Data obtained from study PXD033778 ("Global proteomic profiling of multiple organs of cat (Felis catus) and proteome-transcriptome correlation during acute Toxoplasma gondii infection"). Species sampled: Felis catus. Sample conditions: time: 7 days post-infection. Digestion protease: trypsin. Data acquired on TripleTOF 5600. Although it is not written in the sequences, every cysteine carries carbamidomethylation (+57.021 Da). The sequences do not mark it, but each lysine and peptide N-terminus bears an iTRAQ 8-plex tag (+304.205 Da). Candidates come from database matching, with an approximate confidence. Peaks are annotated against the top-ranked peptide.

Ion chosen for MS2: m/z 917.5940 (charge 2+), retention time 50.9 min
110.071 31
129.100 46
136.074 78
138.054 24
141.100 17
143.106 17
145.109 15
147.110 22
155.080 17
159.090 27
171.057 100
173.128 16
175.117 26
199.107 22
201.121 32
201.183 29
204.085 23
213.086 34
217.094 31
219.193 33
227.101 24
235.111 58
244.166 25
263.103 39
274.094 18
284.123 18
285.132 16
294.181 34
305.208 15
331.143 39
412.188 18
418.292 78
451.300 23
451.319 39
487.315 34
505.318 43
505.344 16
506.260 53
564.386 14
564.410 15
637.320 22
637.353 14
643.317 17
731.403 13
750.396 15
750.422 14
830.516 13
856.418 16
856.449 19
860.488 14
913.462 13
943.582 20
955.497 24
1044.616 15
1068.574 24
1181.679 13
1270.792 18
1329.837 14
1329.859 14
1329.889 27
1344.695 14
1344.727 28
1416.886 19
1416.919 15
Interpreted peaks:
  451.319 y1
  564.410 y2
  1329.859 y9
  1416.886 y10
  418.292 b1
  943.582 b6
  1044.616 b7
  1270.792 b9
  487.315 b2-H2O
Possible peptides:
1) LSPEVLTLLIK (secure, 99%)
PTMs: only the fixed ones | Elemental formula: C72[13C]14H152N18[15N]2O22 | Theoretical neutral mass: 1833.1800 Da | Precursor error: -3.6 ppm | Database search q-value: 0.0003 | Protein: Lon protease homolog, mitochondrial (LONP1, A0ABI7ZML1) | Measured neutral mass: 1833.173 Da